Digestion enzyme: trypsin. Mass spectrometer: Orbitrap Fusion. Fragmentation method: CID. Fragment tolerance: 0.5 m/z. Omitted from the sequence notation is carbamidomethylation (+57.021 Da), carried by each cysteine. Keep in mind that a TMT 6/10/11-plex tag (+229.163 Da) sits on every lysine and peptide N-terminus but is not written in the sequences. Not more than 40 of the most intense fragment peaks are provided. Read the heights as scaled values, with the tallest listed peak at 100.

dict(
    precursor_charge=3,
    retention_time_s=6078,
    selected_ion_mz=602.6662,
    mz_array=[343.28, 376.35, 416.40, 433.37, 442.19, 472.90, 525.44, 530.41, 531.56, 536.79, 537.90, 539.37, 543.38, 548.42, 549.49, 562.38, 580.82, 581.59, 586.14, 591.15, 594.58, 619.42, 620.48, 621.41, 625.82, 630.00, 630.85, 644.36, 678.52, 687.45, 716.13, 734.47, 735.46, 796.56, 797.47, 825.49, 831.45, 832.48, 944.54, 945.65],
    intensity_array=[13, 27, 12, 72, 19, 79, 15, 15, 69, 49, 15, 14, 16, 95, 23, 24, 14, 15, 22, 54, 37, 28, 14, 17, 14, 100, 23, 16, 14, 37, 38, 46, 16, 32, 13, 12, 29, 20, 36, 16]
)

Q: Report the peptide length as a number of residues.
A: The peptide has 12 residues.

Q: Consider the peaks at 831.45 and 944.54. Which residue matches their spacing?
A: The gap is 113.09, which matches leucine or isoleucine (L/I), residue mass 113.08.

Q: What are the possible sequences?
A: IVTCQLQDADGK [firm, 99%]

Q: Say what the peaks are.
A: 630.00 b9^2, 548.42 y3, 472.90 b6^2, 433.37 y2, 536.79 b7^2, 734.47 y5, 716.13 b11^2, 687.45 b10^2, 594.58 b8^2, 944.54 b6, 831.45 b5, 619.42 y4, 376.35 y1, 549.49 y3 M+1, 735.46 y5 M+1, 945.65 b6 M+1, 543.38 b3, 530.41 y3-H2O, 525.44 b3-H2O, 620.48 y4 M+1, 678.52 b10-H2O^2, 343.28 b1, 416.40 b5^2 or y2-NH3

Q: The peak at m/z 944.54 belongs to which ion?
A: The signal at m/z 944.54 is annotated b6: the first 6 residues (IVTCQL), charge 1+.

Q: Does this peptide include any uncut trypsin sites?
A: Count: 0.

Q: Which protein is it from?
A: B-cell receptor CD22 (CD22, P20273), residues 216 to 227.

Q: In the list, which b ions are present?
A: b1, b3, b5, b6, b7, b8, b9, b10 and b11.